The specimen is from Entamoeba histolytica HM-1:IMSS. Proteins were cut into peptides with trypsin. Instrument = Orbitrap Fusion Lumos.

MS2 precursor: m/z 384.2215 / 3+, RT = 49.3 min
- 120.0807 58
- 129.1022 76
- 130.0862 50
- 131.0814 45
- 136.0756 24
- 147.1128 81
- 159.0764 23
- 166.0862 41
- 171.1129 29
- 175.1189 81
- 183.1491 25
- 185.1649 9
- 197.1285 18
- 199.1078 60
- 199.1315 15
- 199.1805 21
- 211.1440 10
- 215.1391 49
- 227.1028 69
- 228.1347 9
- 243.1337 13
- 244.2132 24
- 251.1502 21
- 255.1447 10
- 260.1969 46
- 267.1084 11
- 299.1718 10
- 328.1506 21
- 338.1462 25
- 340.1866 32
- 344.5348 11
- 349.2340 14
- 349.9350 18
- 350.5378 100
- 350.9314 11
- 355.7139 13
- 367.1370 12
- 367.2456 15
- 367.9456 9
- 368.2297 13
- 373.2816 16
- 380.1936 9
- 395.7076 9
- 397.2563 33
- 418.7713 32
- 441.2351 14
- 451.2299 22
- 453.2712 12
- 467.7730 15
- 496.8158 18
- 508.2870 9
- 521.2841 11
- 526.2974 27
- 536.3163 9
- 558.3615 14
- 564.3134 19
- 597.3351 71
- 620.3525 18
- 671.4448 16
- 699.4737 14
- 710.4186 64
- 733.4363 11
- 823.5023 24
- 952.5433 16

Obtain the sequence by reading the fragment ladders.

Converting the precursor at m/z 384.2215 (3+) to neutral mass gives 1149.643 Da.

Beginning at water plus a proton (19.018), read the y ions from the C-terminus:
y1 147.1128: +128.0950 = K
y2 260.1969: +113.0841 = L/I
y3 397.2563: +137.0594 = H
y4 526.2974: +129.0411 = E
y5 597.3351: +71.0377 = A
y6 710.4186: +113.0835 = L/I
y7 823.5023: +113.0837 = L/I
y8 952.5433: +129.0410 = E
Gap between the last y ion and the whole peptide (MH+): 198.11 = a gap that fits P + T (order open)

From the N-terminus, the b series, with one proton (1.007) as its origin:
b2 199.1078: +198.1005 = a gap that fits P + T (order open)
b3 328.1506: +129.0428 = E
b4 441.2351: +113.0845 = L/I

Combined: [198.1005]ELLAEHLK. These steps give only the mass of each gap. Read L as L or I.

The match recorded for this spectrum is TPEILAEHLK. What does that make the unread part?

Gap 198.1005 -> TP (198.100)
Whole peptide: calculated 1149.639 Da, measured 1149.643.

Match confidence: 99%
Marked peaks: 129.10 (y1-H2O), 130.09 (y1-NH3), 147.11 (y1), 171.11 (a2), 199.11 (b2), 199.13 (y3++), 260.20 (y2), 299.17 (y5++), 328.15 (b3), 338.15 (AEH internal), 340.19 (PEI internal), 350.54 (y9+++), 355.71 (y6++), 380.19 (EHL internal), 397.26 (y3), 441.24 (b4), 451.23 (LAEH internal), 453.27 (PEIL internal), 467.77 (y8-H2O++), 508.29 (y4-H2O), 526.30 (y4), 597.34 (y5), 710.42 (y6), 823.50 (y7), 952.54 (y8)